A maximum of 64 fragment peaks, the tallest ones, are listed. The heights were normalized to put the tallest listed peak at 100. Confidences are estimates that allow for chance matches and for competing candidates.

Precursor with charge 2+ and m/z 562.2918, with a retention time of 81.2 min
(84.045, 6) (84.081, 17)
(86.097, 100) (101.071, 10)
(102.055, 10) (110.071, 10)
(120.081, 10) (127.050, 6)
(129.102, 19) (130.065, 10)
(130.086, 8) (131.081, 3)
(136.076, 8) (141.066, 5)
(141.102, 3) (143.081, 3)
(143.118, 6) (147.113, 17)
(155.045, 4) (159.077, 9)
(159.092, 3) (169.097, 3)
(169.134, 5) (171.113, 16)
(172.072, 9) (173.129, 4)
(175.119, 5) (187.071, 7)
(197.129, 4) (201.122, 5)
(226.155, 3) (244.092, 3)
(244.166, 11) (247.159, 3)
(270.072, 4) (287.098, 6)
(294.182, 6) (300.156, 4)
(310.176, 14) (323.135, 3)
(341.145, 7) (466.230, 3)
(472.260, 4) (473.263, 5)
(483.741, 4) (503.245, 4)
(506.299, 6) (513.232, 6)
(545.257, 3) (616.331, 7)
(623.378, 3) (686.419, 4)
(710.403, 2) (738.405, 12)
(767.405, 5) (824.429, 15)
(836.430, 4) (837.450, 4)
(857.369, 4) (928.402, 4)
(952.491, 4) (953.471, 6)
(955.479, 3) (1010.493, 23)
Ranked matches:
1) IGEGGFGPVYK (prob. 85%)
2) LGEGGFGPVYK (prob. 10%)
The sequence fits with Ile and with Leu.
Mods: none
Molecular formula: C53H78N12O15
Precursor mass error: -1.7 ppm
Explained intensity: 61%
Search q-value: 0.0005
Precursor neutral mass: 1122.569 Da
Residues whose order the peaks leave open: G5-G7, P8-V9
Peak labels, assuming the first:
147.113	y(1)
310.176	y(2)
506.299	y(4)
767.405	y(7)
824.429	y(8)
953.471	y(9)
1010.493	y(10)
171.113	b(2)
300.156	b(3)
129.102	y(1)-H2O
130.086	y(1)-NH3
143.118	a(2)
159.077	GE-CO internal
169.134	PV-CO internal
187.071	GE internal
197.129	PV internal
244.092	GEG internal
84.045	immonium E-H2O
84.081	immonium K-NH3
86.097	immonium L/I
102.055	immonium E
120.081	immonium F
136.076	immonium Y

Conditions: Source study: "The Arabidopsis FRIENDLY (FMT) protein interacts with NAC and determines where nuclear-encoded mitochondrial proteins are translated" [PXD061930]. Sample organism: Arabidopsis thaliana. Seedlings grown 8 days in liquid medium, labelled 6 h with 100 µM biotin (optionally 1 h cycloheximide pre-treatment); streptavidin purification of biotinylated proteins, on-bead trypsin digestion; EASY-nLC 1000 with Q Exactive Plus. Recorded for this sample: material: seedlings; time: 8 days growth, 6 h biotin labelling; medium: liquid medium; extract: streptavidin-purified biotinylated proteins, on-bead trypsin digest. Proteolysis: trypsin. Measured on Q Exactive Plus.